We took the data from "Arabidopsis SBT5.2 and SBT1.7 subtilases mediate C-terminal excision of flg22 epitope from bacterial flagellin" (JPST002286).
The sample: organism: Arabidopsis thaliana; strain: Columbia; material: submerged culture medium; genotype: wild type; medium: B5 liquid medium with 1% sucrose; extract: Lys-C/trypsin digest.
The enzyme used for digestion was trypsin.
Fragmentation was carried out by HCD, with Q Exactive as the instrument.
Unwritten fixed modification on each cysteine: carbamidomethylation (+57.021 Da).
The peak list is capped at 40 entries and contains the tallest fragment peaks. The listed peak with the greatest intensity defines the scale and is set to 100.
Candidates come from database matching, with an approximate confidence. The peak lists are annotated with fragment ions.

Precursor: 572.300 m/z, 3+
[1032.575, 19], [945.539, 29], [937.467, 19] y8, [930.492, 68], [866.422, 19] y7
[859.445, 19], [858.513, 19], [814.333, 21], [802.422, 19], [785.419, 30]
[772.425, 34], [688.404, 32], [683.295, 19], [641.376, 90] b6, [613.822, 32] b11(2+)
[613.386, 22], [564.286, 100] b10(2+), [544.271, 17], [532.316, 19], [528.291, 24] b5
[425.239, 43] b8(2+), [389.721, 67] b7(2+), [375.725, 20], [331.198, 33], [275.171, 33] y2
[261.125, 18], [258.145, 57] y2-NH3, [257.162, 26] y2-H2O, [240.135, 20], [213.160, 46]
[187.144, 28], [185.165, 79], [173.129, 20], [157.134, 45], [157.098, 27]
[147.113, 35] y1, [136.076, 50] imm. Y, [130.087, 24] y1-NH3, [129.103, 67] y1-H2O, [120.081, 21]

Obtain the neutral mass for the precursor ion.
1713.878 Da = 3 × (m/z − 1.00728).

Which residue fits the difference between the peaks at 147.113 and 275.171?
For a gap of 128.058, the match is glutamine (Q), with residue mass 128.059.

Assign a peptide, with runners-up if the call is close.
GRVNTLHAYDVVDQK
Chance of being right: 0.99

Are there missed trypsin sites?
1 missed, following R2.